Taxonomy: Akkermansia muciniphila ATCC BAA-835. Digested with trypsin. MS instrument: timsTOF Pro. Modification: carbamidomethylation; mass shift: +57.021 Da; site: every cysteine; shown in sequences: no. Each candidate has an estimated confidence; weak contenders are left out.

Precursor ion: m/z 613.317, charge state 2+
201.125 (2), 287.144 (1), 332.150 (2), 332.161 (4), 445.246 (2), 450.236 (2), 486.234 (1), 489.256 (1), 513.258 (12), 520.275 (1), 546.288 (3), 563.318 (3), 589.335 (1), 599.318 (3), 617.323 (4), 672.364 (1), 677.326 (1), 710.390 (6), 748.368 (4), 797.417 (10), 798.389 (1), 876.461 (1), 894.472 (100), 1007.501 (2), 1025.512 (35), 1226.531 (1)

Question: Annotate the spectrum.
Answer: 450.24: y4 | 563.32: y5 | 710.39: y6 | 797.42: y7 | 894.47: y8 | 1025.51: y9 | 513.26: y9^2 | 201.13: b2 | 332.16: b3 | 546.29: y5-NH3 | 876.46: y8-H2O | 1007.50: y9-H2O | 445.25: internal PSFI | 617.32: internal PSFITA

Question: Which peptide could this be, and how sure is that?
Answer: SLMPSFITAMK (very high)

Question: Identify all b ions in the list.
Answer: b2 and b3.

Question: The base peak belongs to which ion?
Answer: The ion at m/z 894.472 is y8, corresponding to the last 8 residues (PSFITAMK), charge 1+.